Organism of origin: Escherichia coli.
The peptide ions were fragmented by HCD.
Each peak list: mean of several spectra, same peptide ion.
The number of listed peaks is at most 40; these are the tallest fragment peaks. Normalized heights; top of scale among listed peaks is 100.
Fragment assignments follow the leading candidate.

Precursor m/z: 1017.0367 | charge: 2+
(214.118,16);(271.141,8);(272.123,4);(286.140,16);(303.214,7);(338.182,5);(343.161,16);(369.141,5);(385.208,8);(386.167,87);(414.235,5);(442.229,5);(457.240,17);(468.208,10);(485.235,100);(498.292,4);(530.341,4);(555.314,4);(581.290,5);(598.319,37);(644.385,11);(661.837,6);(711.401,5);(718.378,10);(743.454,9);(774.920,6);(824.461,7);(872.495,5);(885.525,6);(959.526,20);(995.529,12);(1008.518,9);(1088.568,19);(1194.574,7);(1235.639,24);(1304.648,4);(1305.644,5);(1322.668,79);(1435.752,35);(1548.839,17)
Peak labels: 303.214: y(2) +RK | 530.341: y(4) +NI | 644.385: y(5) +N | 743.454: y(6) +V | 872.495: y(7) +E | 959.526: y(8) +S | 1088.568: y(9) +E | 1235.639: y(10) +F | 1322.668: y(11) +S | 661.837: y(11)++ | 1435.752: y(12) +I | 718.378: y(12)++ | 1548.839: y(13) +L | 774.920: y(13)++ | 824.461: y(14)++ +V | 214.118: b(2) +[+43.0058]-GL | 271.141: b(3) +G | 386.167: b(4) +D | 485.235: b(5) +V | 598.319: b(6) +L | 711.401: b(7) +I | 1304.648: y(11)-H2O | 1305.644: y(11)-NH3 | 457.240: a(5) | 1008.518: parent-NH3++ | 272.123: internal GDV | 286.140: internal LGD | 343.161: internal EVN | 385.208: internal LGDV
Plausible peptides: {"[+43.0058]-GLGDVLISFESEVNNIRK": "99%"}
Formula: C88H145N25O30 | Calculated monoisotopic mass: 2032.0589 Da | Protein's organism: Escherichia coli